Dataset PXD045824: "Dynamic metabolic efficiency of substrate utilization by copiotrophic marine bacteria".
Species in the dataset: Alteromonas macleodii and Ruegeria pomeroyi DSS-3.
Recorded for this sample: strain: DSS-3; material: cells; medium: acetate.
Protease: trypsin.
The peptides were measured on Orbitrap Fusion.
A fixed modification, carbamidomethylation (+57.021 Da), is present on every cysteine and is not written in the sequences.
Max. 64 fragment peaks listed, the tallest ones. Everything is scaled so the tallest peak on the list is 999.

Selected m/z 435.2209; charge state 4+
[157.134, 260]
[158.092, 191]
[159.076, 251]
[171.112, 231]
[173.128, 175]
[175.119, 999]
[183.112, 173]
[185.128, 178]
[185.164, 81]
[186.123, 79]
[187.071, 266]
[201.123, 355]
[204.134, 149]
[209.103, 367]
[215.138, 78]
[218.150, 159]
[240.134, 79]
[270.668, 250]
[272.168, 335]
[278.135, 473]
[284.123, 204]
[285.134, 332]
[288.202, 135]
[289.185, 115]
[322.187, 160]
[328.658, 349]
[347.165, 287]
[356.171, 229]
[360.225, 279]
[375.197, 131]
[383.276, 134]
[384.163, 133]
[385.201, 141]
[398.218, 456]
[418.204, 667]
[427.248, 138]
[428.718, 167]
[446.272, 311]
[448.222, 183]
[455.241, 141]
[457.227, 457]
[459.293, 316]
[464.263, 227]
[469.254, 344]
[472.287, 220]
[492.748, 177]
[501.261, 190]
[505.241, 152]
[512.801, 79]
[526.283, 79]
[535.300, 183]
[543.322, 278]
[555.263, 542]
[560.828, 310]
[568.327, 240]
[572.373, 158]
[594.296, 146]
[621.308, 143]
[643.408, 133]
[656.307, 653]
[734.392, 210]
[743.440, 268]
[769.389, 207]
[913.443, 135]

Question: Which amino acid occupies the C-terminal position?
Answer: That is arginine (R).

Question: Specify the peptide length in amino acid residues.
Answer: The peptide has 17 residues.

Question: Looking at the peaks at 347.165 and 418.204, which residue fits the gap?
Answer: The separation is 71.039, consistent with alanine (A) at residue mass 71.037.

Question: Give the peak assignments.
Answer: 158.092 -> y1-17, 159.076 -> internal AD-28, 171.112 -> internal AV, 173.128 -> internal SL-28, 175.119 -> y1, 183.112 -> internal SL-18, 187.071 -> internal AD, 201.123 -> internal SL, 209.103 -> internal HA, 215.138 -> internal LT, 278.135 -> y5^2, 285.134 -> internal FH, 328.658 -> y6^2, 347.165 -> y3, 356.171 -> internal FHA, 385.201 -> y7^2, 398.218 -> b3, 418.204 -> y4, 428.718 -> y8^2, 448.222 -> y9-18^2, 455.241 -> internal FHAV, 457.227 -> y9^2, 469.254 -> b4, 492.748 -> y10^2, 555.263 -> y5, 568.327 -> b5, 656.307 -> y6, 769.389 -> y7, 913.443 -> y9

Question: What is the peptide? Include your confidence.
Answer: IFHAVADAGSLTHAGDR (confidence 0.99)

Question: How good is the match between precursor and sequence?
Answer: -2.8 ppm, based on a calculated m/z of 435.2221.

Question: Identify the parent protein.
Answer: Transcriptional regulator, LysR family (SPO1872, Q5LS96, Ruegeria pomeroyi), residues 18 to 34.

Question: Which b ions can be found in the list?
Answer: b3, b4 and b5.